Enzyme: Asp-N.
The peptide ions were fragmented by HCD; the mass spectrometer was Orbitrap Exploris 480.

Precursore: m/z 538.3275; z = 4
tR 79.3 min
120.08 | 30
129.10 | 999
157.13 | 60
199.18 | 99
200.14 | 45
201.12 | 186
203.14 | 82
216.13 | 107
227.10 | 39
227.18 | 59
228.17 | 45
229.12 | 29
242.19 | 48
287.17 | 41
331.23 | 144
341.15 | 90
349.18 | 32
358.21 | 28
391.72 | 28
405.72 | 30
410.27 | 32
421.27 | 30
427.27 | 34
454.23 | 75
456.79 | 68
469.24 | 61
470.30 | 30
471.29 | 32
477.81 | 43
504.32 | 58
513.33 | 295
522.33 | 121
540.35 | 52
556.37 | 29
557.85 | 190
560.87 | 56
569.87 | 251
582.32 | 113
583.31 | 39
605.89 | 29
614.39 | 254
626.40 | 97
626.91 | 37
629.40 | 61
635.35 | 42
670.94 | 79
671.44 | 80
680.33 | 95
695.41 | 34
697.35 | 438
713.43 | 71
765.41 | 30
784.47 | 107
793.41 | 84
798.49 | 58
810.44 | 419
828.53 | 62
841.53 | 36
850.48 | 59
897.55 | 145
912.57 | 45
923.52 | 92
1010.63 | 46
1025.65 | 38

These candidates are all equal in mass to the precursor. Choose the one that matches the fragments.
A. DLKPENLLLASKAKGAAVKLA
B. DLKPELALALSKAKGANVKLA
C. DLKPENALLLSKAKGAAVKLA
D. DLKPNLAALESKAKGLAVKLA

A, i.e. DLKPENLLLASKAKGAAVKLA. Per candidate, the matched b and y ions number 16 for A, 6 for B, 10 for C and 5 for D.

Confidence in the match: high, 99%
Interpreted peaks: 199.18 [LL-CO internal] | 200.14 [KA internal] | 201.12 [a2+] | 203.14 [y2+] | 216.13 [SK internal] | 227.10 [PE internal] | 227.18 [LL internal] | 228.17 [VK internal] | 229.12 [b2+] | 242.19 [LK internal] | 287.17 [ASK internal] | 331.23 [y3+] | 341.15 [PEN internal] | 349.18 [b6++] | 358.21 [ASKA internal] | 405.72 [b7++] | 454.23 [PENL internal] | 469.24 [KPEN internal] | 470.30 [y10-NH3++] | 513.33 [y11-H2O++] | 522.33 [y11++] | 557.85 [y12++] | 583.31 [b5+] | 614.39 [y13++] | 629.40 [y7+] | 670.94 [y14++] | 671.44 [y14++ iso1] | 680.33 [b6-NH3+] | 697.35 [b6+] | 793.41 [b7-NH3+] | 810.44 [b7+] | 828.53 [y9+] | 897.55 [y18++] | 923.52 [b8+] | 1025.65 [y11-H2O+]